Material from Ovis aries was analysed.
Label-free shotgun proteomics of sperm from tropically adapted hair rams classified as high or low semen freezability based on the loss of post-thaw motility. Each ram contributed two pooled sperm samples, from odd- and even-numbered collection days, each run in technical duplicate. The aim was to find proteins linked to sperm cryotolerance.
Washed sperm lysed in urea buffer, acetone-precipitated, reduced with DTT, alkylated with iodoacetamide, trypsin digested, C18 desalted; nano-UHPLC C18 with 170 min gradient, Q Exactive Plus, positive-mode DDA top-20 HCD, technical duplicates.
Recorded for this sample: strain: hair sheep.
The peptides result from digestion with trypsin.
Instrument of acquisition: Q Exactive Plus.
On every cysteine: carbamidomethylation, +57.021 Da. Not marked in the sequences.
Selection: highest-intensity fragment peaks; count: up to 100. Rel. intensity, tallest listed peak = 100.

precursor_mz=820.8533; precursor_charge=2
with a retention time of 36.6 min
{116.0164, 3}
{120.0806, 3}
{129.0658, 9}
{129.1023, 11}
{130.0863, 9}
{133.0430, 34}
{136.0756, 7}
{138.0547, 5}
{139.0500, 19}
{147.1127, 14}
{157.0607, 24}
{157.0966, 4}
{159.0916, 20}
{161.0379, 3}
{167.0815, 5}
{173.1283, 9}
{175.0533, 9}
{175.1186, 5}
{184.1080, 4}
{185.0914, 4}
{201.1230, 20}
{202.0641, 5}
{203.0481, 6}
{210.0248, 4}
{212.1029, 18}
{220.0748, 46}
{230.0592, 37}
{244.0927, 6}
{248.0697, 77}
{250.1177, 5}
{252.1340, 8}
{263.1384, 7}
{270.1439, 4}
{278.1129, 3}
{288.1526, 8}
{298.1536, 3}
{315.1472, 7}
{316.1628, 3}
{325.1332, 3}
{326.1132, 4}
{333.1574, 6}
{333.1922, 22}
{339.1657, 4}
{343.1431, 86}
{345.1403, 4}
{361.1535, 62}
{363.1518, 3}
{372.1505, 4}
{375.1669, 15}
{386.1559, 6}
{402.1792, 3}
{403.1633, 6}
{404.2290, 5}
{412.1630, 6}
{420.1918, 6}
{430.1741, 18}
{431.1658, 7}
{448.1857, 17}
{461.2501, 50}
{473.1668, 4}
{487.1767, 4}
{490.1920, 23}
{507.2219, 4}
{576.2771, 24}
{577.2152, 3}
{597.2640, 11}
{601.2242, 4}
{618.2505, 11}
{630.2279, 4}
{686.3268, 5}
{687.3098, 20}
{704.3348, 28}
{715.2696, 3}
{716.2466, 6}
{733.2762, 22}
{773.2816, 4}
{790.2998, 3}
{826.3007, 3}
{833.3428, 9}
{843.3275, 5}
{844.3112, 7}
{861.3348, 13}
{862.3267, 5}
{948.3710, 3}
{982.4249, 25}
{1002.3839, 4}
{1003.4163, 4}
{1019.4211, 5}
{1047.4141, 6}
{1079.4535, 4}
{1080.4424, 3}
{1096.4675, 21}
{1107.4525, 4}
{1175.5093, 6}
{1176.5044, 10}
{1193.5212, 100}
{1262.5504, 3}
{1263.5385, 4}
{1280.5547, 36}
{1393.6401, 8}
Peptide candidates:
- CSLSPNYDQDGAWK, 99%
Elemental formula: C70H101N19O25S
Mass error: -1.0 ppm
Matched intensity: 79%
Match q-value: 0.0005
Measured neutral mass: 1639.692 Da
Residues the ladder does not order: C1-S2, Y7-D8
Interpreted peaks: internal GA (129.0658), y_1-H2O+ (129.1023), y_1-NH3+ (130.0863), a_1+ (133.0430), Y immonium (136.0756), y_1+ (147.1127), internal SP-CO (157.0966), W immonium (159.0916), internal SP-H2O (167.0815), internal SL-CO (173.1283), internal PN-CO (184.1080), internal SP (185.0914), internal SL (201.1230), internal PN (212.1029), a_2+ (220.0748), b_2-H2O+ (230.0592), internal DQ (244.0927), b_2+ (248.0697), internal NY-CO (250.1177), internal SLS-H2O (270.1439), internal NY (278.1129), internal SLS (288.1526), internal GAW (315.1472), y_2-NH3+ (316.1628), a_3+ (333.1574), y_2+ (333.1922), b_3-H2O+ (343.1431), b_3+ (361.1535), internal QDGA (372.1505), internal PNY (375.1669), y_3+ (404.2290), a_4+ (420.1918), b_4-H2O+ (430.1741), b_4+ (448.1857), y_4+ (461.2501), internal PNYD (490.1920), y_5+ (576.2771), y_10++ (597.2640), internal PNYDQ (618.2505), y_6-H2O+ (686.3268), y_6-NH3+ (687.3098), y_6+ (704.3348), internal PNYDQD (733.2762), y_8+ (982.4249), b_9-H2O+ (1047.4141), y_9+ (1096.4675), y_10-H2O+ (1175.5093), y_10-NH3+ (1176.5044), y_10+ (1193.5212), y_11-H2O+ (1262.5504), y_11+ (1280.5547), y_12+ (1393.6401)